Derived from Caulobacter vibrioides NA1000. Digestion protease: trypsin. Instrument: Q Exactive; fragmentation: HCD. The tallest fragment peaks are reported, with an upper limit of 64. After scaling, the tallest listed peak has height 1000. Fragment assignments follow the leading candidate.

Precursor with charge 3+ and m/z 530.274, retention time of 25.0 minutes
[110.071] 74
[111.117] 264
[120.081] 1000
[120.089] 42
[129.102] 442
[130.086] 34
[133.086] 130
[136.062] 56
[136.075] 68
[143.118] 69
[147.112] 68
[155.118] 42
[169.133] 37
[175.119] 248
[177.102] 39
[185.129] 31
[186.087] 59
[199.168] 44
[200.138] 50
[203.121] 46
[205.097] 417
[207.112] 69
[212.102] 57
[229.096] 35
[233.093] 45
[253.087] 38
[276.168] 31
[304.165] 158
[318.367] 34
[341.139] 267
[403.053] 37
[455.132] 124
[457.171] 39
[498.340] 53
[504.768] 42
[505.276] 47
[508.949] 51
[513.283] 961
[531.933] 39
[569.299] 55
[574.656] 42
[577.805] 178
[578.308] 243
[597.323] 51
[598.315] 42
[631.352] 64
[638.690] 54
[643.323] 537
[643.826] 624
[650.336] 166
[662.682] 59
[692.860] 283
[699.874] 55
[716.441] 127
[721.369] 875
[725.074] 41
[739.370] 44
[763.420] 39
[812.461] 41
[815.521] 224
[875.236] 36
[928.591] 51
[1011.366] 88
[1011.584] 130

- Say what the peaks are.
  [(175.119, "y1"), (513.283, "y8++"), (577.805, "y9++"), (643.323, "y10++"), (692.860, "y11++"), (721.369, "y12++"), (205.097, "b2"), (304.165, "b3"), (597.323, "y4-NH3"), (504.768, "y8-NH3++"), (177.102, "a2"), (276.168, "a3"), (212.102, "int PN"), (120.081, "immonium F"), (578.308, "y9++ 13C"), (643.826, "y10++ 13C")]

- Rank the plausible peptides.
  * FGVMEPNISPWRR (0.99)

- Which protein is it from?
  phospholipase C (CCNA_03126, A0A0H3CCF7), residues 434 to 446.

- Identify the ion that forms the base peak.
  The peak at m/z 120.081 comes from immonium F, that is, the immonium ion of phenylalanine.

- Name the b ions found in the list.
  b2 and b3.